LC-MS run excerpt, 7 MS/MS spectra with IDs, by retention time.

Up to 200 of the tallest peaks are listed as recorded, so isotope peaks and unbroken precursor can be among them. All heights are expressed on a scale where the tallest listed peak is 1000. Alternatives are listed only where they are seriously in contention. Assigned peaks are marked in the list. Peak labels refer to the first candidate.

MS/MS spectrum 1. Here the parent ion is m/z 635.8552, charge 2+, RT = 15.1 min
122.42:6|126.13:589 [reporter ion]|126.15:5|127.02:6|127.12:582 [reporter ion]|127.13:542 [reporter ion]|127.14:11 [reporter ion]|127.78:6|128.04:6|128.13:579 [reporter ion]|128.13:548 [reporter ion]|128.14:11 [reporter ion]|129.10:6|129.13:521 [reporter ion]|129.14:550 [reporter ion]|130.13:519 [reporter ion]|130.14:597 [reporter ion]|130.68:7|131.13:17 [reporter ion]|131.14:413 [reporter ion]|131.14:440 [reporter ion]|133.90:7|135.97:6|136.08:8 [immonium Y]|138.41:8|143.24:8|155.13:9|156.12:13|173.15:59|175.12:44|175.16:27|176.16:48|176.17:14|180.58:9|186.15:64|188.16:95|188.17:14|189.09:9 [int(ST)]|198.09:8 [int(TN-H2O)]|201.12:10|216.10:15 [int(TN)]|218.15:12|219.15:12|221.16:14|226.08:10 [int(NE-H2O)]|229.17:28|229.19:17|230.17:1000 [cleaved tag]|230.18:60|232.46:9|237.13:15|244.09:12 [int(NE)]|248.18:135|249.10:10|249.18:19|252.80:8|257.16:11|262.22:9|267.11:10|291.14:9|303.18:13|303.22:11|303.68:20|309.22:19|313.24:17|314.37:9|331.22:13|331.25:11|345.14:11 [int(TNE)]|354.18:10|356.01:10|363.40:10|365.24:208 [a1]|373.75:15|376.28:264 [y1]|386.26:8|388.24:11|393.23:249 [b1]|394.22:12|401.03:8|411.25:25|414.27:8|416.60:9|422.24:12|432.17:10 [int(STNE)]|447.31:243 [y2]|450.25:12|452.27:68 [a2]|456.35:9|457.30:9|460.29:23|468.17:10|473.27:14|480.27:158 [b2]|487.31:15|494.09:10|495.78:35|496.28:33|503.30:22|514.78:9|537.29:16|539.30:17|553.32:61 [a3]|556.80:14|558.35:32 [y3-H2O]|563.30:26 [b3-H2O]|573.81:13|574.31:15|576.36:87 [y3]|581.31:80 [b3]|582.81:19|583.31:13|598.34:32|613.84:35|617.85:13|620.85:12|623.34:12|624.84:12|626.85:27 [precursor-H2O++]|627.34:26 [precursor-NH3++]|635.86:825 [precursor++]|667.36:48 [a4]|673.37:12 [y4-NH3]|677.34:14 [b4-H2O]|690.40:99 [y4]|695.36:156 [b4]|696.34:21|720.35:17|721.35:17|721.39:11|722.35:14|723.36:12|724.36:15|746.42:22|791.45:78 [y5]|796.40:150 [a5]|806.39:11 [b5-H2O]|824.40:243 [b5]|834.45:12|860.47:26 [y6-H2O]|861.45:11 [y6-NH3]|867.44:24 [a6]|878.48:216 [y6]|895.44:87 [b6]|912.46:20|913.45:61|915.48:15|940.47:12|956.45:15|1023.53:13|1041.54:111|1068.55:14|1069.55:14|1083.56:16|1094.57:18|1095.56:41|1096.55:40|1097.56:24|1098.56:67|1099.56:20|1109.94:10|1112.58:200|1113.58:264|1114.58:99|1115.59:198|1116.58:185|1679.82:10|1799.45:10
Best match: [TMT6plex]-YSTNEAK[TMT6plex] (99%)
Mods: a TMT 6/10/11-plex tag on the N-terminus and a TMT 6/10/11-plex tag on K7
Formula: C50[13C]8H93N11[15N]2O18
Calculated mass: 1269.6971 Da
Protein: H(+)/Cl(-) exchange transporter 3 (Clcn3, P51792)
Measured neutral mass: 1269.696 Da

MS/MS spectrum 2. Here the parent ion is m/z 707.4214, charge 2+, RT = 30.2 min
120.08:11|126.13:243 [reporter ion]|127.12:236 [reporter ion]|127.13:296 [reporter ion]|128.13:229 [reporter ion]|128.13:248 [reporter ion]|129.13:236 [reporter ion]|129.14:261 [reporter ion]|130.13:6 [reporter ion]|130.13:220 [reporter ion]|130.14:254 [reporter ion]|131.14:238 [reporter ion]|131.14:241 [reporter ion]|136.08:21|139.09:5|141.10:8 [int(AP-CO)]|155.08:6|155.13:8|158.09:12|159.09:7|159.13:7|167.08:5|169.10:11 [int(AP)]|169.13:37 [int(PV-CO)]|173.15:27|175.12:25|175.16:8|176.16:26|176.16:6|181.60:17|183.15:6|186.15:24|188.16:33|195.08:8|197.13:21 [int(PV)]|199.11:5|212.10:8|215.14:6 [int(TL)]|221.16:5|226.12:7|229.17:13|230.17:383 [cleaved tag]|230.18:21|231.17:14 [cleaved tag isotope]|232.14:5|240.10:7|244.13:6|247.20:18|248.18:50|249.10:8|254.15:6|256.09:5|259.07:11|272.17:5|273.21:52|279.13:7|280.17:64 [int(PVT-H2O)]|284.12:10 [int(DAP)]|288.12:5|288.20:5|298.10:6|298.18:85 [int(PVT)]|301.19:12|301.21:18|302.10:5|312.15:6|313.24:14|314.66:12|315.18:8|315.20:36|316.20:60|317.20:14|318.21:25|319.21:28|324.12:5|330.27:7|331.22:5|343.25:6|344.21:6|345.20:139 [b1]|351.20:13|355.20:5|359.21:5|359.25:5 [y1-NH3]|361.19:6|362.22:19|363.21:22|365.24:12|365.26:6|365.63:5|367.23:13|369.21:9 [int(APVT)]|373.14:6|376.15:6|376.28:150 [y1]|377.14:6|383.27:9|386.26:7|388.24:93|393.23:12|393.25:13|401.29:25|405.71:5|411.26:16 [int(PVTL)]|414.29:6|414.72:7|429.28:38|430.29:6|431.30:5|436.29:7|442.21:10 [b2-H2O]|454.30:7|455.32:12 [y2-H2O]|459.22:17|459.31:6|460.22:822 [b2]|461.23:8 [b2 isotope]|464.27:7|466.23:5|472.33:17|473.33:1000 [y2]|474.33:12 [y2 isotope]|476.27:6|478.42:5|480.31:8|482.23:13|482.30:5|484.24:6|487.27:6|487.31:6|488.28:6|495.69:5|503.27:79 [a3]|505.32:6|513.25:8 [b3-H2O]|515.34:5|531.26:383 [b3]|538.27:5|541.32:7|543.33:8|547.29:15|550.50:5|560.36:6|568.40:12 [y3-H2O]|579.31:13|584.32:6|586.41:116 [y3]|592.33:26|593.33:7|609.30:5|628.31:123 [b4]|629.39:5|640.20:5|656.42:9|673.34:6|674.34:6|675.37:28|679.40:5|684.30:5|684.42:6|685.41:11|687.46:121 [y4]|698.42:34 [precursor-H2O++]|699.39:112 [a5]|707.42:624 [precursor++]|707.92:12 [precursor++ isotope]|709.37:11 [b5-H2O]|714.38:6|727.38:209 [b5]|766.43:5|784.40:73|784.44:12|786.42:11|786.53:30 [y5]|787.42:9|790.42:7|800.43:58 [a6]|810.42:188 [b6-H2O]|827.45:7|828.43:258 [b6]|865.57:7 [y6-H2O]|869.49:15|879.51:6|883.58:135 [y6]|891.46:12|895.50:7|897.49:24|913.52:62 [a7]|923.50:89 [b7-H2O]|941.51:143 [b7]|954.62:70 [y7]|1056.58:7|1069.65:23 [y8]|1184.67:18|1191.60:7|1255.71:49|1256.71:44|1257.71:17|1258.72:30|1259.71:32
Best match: [TMT6plex]-DDAPVTLPK[TMT6plex] (99%)
Mods: a TMT 6/10/11-plex tag on the N-terminus and a TMT 6/10/11-plex tag on K9
Formula: C58[13C]8H110N12[15N]2O19
Calculated mass: 1412.8281 Da
Protein: Amyloid beta precursor like protein 1 (Aplp1, A6J9X4)
Measured neutral mass: 1412.828 Da

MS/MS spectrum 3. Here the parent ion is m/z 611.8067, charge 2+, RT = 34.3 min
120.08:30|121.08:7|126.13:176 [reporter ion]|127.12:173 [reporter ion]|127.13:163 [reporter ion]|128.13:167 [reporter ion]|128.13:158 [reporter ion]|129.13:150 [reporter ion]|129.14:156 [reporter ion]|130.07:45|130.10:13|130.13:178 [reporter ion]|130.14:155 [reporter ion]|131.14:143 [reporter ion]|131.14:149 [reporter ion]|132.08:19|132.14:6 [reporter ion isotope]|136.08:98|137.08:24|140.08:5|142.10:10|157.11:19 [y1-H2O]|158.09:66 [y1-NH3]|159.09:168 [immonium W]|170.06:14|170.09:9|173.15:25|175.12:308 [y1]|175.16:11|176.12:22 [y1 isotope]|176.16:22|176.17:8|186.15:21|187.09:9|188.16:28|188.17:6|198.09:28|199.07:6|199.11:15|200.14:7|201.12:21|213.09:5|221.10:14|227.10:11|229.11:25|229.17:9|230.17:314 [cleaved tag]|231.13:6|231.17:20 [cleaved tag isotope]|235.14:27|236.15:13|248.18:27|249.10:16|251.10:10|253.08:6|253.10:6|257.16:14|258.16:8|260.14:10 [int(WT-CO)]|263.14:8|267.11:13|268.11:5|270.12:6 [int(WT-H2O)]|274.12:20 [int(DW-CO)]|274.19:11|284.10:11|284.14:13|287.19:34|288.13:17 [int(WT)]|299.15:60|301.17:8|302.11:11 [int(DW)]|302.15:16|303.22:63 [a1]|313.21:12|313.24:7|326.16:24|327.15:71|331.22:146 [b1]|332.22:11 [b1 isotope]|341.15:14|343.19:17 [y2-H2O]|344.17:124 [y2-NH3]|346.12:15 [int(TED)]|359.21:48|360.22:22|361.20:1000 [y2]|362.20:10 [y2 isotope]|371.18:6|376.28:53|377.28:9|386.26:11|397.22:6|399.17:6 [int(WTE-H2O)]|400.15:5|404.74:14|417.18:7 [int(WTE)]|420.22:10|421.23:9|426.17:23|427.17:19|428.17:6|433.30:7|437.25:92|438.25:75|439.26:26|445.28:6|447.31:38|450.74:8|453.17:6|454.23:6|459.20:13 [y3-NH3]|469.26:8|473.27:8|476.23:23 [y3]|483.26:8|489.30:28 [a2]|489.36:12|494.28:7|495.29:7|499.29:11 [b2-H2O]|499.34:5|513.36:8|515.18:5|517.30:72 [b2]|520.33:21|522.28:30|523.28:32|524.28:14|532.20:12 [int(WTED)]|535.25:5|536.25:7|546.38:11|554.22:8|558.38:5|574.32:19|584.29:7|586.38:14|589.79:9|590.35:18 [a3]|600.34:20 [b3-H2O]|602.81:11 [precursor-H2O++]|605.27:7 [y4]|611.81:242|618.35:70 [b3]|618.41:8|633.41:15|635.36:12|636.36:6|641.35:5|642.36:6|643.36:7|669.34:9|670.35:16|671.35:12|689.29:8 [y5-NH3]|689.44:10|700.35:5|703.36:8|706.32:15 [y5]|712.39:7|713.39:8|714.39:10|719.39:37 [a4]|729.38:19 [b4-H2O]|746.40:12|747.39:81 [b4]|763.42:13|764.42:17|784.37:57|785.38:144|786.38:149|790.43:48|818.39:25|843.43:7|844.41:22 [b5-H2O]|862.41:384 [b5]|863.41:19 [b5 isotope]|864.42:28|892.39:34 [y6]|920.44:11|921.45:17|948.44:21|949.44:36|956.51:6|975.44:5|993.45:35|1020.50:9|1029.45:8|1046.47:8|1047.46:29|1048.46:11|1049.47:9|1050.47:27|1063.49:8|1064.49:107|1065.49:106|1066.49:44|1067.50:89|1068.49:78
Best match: [TMT6plex]-TWTEDWR (99%)
Mods: a TMT 6/10/11-plex tag on the N-terminus
Formula: C53[13C]4H80N13[15N]O16
Calculated mass: 1221.5981 Da
Protein: Utrophin (Utrn, G3V7L1)
Measured neutral mass: 1221.599 Da

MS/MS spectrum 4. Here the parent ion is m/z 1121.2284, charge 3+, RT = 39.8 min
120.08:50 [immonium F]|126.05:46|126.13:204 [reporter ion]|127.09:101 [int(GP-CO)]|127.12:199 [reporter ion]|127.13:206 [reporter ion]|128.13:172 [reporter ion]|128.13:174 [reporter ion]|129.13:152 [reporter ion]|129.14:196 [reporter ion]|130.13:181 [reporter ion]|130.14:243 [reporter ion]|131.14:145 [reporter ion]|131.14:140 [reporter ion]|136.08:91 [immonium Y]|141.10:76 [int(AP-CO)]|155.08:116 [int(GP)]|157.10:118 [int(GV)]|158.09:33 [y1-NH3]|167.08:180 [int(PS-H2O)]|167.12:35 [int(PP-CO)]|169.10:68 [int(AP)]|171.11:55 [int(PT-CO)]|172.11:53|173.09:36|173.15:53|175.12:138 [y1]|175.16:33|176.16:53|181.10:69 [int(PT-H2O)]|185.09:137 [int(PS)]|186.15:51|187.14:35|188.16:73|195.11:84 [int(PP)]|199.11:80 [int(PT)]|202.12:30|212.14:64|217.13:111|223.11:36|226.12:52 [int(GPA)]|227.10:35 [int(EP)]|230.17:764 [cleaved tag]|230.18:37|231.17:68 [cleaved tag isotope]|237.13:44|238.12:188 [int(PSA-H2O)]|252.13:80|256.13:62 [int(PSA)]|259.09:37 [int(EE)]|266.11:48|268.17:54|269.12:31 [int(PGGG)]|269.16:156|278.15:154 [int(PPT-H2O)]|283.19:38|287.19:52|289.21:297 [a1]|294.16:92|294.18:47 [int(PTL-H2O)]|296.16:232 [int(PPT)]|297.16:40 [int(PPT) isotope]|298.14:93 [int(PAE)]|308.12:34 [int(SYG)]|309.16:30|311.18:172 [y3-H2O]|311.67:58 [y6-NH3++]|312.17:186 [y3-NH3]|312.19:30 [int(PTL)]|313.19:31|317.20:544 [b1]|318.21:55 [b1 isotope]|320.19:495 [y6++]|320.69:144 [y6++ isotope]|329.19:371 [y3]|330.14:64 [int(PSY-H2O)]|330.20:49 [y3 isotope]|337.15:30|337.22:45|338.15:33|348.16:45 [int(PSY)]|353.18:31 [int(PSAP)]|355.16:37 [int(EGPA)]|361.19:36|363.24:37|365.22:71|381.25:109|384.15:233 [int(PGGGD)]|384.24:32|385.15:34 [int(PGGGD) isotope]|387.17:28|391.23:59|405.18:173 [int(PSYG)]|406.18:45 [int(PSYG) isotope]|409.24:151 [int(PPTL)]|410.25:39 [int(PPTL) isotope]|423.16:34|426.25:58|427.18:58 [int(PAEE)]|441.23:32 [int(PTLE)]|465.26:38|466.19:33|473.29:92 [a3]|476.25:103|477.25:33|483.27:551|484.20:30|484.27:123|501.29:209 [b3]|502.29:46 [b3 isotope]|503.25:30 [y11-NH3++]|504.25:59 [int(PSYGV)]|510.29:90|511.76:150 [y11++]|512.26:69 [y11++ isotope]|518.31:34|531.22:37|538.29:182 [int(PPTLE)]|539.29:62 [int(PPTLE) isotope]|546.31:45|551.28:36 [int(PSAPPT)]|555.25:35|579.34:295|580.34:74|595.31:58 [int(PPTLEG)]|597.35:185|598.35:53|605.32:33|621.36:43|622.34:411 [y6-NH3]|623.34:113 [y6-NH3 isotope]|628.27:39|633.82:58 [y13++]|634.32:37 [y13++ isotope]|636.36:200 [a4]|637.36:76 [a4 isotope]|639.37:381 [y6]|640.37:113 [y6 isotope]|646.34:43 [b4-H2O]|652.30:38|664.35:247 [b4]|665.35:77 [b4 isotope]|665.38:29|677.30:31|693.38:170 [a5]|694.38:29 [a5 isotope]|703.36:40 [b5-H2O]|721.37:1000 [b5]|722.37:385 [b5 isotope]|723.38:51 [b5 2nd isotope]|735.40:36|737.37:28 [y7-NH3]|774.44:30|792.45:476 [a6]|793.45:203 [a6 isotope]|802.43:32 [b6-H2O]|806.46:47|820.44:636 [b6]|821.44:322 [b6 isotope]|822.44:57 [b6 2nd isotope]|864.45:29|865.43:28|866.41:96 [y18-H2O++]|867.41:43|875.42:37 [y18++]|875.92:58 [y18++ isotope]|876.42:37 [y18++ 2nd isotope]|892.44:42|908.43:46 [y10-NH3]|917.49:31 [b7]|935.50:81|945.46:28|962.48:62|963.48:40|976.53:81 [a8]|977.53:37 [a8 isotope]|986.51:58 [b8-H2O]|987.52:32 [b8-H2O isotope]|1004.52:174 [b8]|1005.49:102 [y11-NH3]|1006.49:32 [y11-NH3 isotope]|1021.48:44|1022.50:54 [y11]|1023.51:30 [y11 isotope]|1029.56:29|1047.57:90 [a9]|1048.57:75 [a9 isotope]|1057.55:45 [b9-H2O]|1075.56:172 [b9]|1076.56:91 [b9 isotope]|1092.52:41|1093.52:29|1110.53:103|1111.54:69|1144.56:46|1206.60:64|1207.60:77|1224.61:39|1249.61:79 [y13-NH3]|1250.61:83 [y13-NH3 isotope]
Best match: [TMT6plex]-SPSYGVPSAPPTLEGPAEEPFPGGGDGPRPGR (90%)
Mods: a TMT 6/10/11-plex tag on the N-terminus
Formula: C146[13C]4H226N39[15N]O48
Calculated mass: 3360.6578 Da
Measured neutral mass: 3360.663 Da

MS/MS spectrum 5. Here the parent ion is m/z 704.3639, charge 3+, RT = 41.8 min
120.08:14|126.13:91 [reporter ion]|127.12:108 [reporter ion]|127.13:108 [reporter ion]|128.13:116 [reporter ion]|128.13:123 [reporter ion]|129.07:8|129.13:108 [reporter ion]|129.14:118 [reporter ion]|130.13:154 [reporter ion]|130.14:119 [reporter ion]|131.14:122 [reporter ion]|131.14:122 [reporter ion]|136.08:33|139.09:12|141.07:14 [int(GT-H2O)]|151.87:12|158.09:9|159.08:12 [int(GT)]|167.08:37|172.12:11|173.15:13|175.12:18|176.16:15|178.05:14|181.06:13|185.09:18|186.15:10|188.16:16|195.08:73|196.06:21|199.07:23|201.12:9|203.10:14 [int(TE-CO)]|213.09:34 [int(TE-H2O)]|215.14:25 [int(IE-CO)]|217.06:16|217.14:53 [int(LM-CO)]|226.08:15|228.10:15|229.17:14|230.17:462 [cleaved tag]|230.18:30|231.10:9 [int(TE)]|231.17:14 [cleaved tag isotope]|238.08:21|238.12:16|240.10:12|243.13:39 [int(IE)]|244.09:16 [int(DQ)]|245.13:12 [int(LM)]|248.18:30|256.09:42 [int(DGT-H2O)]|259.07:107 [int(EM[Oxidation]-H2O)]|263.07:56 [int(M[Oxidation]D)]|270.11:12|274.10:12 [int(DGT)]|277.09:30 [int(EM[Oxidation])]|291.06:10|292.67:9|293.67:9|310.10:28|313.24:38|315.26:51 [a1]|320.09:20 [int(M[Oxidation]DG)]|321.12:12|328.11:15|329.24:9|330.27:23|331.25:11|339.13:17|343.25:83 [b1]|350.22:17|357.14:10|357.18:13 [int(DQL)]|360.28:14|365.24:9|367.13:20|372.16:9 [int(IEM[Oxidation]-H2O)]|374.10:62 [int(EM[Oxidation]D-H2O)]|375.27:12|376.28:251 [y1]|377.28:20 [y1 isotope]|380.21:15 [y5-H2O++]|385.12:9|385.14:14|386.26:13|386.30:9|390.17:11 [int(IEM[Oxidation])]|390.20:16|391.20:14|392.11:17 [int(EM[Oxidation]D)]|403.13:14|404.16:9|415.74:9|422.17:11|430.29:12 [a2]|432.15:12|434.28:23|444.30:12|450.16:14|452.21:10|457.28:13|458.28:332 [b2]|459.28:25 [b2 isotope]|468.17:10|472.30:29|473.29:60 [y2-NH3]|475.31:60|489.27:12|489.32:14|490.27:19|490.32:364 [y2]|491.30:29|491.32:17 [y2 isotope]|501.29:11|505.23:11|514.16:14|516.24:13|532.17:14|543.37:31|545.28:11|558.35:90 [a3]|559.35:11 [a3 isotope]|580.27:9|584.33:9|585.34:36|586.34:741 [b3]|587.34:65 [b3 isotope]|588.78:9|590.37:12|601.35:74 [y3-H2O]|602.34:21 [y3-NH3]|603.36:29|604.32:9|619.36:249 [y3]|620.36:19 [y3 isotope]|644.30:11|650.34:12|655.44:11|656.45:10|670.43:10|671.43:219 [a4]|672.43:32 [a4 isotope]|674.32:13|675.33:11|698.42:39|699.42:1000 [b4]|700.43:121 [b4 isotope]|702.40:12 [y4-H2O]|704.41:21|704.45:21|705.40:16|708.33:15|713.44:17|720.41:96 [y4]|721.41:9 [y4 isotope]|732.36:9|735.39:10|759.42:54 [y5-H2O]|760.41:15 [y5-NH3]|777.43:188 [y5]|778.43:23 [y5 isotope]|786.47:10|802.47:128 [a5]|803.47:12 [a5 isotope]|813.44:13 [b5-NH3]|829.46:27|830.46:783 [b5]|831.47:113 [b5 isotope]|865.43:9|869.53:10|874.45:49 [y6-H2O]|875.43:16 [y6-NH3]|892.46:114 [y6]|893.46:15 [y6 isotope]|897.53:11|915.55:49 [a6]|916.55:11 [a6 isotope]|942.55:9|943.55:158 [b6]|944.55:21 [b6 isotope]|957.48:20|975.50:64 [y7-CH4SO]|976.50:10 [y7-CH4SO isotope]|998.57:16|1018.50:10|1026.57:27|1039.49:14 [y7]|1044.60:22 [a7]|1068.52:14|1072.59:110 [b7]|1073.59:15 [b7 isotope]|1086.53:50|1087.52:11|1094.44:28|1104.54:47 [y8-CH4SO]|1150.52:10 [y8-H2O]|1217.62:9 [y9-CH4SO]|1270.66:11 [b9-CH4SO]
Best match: [TMT6plex]-IDQLMIEM[Oxidation]DGTENK[TMT6plex] (99%)
Mods: a TMT 6/10/11-plex tag on the N-terminus, oxidation on M8 and a TMT 6/10/11-plex tag on K14
Formula: C83[13C]8H153N19[15N]2O31S2
Calculated mass: 2110.0692 Da
Measured neutral mass: 2110.070 Da

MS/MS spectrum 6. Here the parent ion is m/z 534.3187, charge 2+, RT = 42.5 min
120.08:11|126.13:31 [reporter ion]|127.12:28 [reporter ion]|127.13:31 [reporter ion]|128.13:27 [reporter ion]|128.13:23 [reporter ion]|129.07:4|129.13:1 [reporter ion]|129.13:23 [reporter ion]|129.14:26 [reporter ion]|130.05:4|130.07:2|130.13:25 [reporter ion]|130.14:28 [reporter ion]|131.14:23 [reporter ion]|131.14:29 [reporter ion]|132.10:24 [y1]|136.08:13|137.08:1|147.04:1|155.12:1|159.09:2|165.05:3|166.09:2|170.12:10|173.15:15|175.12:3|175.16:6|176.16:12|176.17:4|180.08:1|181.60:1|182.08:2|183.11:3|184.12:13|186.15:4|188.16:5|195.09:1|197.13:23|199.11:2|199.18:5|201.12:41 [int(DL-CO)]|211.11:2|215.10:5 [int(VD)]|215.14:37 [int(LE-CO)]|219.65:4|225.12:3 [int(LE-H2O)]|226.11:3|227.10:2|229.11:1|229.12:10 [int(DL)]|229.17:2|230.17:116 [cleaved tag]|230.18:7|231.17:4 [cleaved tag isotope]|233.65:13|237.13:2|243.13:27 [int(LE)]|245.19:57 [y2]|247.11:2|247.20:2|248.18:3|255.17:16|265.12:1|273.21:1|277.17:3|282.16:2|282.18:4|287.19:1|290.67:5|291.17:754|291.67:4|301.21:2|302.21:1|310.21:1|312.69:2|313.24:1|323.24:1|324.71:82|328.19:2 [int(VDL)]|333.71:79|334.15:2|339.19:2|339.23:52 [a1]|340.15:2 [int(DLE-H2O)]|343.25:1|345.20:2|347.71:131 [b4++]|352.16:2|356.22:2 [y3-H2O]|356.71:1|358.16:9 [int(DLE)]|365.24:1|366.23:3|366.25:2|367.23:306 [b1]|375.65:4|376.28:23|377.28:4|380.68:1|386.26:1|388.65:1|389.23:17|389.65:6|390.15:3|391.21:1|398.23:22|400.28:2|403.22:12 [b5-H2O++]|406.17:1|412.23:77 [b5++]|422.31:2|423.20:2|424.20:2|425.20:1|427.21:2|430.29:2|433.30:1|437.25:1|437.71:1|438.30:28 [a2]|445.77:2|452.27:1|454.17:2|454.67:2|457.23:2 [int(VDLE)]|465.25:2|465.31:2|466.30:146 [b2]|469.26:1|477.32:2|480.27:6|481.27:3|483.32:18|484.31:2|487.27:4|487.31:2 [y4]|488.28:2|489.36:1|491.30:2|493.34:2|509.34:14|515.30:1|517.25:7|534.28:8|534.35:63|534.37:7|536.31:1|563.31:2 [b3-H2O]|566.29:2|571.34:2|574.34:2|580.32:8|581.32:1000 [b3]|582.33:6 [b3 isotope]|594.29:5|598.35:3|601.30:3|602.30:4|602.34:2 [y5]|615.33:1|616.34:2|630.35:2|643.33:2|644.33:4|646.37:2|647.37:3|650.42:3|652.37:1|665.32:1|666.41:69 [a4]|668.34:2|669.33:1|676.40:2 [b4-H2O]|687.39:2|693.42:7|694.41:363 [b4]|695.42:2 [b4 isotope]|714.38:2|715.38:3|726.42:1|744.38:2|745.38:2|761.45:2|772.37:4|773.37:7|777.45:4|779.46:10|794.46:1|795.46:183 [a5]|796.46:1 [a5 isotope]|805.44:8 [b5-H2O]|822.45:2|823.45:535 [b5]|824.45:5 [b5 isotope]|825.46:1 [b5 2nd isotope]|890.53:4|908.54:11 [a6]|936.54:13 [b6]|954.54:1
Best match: [TMT6plex]-HVDLEIL (99%)
Mods: a TMT 6/10/11-plex tag on the N-terminus
Formula: C46[13C]4H83N10[15N]O14
Calculated mass: 1066.6226 Da
Protein: Proton-coupled zinc antiporter SLC30A9, mitochondrial (Slc30a9, A0A8I5ZUD8)
Measured neutral mass: 1066.623 Da

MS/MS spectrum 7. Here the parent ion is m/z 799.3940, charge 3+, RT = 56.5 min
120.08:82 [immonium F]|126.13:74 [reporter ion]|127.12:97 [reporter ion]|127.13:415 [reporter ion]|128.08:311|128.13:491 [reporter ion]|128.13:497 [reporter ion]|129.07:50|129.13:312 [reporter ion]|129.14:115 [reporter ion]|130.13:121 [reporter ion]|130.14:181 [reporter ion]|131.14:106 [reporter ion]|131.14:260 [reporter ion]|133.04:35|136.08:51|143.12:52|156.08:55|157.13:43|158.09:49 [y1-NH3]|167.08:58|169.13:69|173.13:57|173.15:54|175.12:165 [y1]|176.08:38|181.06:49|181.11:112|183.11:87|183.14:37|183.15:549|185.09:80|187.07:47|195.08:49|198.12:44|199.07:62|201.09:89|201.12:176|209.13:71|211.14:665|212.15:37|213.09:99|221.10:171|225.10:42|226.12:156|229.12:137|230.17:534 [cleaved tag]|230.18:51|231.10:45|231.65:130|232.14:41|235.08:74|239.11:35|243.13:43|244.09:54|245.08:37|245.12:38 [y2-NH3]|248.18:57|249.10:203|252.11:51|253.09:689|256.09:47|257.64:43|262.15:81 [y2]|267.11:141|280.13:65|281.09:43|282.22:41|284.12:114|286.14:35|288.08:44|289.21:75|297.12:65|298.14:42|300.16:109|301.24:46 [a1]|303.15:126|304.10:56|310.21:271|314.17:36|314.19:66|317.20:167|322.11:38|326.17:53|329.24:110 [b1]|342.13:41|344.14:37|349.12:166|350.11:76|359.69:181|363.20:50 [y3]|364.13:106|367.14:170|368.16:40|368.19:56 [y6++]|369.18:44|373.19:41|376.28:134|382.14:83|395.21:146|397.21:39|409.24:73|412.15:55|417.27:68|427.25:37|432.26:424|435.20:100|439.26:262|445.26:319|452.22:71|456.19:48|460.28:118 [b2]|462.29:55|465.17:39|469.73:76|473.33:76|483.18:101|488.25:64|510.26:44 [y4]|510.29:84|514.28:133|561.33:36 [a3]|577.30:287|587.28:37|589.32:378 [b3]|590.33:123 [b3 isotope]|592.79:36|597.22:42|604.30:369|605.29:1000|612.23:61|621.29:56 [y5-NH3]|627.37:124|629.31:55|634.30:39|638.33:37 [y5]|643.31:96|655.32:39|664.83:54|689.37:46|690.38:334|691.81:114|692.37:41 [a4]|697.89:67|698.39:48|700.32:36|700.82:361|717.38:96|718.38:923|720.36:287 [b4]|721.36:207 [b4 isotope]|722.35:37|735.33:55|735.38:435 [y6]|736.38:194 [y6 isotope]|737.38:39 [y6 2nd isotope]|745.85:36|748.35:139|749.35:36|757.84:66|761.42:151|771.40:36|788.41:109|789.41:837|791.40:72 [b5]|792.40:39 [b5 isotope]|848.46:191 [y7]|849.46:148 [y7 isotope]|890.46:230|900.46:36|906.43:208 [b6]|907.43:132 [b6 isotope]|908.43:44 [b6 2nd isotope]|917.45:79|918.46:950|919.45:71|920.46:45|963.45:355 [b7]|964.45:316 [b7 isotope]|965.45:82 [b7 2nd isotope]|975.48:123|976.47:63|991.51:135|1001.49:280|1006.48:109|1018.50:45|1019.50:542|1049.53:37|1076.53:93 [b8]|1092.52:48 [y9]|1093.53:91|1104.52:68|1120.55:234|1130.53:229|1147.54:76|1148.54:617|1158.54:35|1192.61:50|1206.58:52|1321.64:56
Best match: [TMT6plex]-VMEMADGIEVEDLPQFTSR (90%)
Mods: a TMT 6/10/11-plex tag on the N-terminus
Formula: C100[13C]4H167N24[15N]O35S2
Calculated mass: 2395.1602 Da
Protein: CDKN2AIP N-terminal-like protein (Cdkn2aipnl, Q5RK03)
Measured neutral mass: 2395.160 Da

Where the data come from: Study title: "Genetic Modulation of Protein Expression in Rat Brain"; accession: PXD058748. Source species: Rattus norvegicus. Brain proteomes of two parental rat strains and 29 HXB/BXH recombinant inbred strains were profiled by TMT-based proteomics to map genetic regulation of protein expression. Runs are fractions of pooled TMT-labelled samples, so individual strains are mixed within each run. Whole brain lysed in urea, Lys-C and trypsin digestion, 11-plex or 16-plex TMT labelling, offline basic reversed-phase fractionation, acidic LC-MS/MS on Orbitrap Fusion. Sample details: material: whole brain. The digest was prepared with trypsin. The mass spectrometer used was Orbitrap Fusion, with HCD as the fragmentation method.